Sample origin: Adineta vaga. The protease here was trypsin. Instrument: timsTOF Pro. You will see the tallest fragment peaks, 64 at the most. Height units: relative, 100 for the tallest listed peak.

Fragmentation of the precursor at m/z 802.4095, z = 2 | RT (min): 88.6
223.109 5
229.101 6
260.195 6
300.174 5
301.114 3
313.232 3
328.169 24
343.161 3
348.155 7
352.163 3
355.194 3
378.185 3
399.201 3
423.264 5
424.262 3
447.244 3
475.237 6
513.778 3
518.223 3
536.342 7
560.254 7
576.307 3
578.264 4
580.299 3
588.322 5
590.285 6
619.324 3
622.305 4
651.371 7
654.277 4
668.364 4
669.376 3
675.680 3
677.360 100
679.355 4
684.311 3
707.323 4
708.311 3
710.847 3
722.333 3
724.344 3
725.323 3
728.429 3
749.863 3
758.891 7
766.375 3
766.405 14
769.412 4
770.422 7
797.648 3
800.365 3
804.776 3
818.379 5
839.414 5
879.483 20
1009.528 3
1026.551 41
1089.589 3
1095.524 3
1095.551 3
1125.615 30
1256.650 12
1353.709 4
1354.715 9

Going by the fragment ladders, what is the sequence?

Neutral mass 1602.804 Da (precursor m/z 802.4095, 2+).

y ions, from the C-terminus, starting at water plus a proton (19.018):
y2 260.195: +241.177 = a gap consistent with K + L/I
y3 423.264: +163.069 = Y
y4 536.342: +113.078 = L/I
y5 651.371: +115.029 = D
y6 766.405: +115.034 = D
y7 879.483: +113.078 = L/I
y8 1026.551: +147.068 = F
y9 1125.615: +99.064 = V
y10 1256.650: +131.035 = M
y11 1353.709: +97.059 = P
MH+ - last y ion: 250.10 = a gap consistent with S + Y

b ladder, read from the N-terminal end, beginning with a proton (1.007):
b? 348.155: +347.148 = unidentified residues
b? 578.264: +230.109 = a gap consistent with E + T, or M + V
b? 725.323: +147.059 = F

The steps fix [gap 250.10]PMVFLDDLY[gap 241.177], where a mass stands for residues that they leave open. L stands for leucine or isoleucine, which have the same mass.

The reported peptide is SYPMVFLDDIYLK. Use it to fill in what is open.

250.10: SY, 250.095 by calculation
241.177: LK, 241.179 by calculation
Peptide mass: 1602.800 Da (calculated).

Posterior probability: 0.99
Annotated peaks:
m/z 223.11: a2
m/z 229.10: int PM
m/z 260.20: y2
m/z 328.17: int PMV
m/z 348.16: b3
m/z 378.19: int MVF
m/z 423.26: y3
m/z 475.24: int PMVF
m/z 513.78: y8^2
m/z 536.34: y4
m/z 560.25: b5-18
m/z 578.26: b5
m/z 588.32: int PMVFL
m/z 651.37: y5
m/z 677.36: y11^2
m/z 707.32: b6-18
m/z 725.32: b6
m/z 758.89: y12^2
m/z 766.41: y6
m/z 879.48: y7
m/z 1009.53: y8-17
m/z 1026.55: y8
m/z 1125.62: y9
m/z 1256.65: y10
m/z 1353.71: y11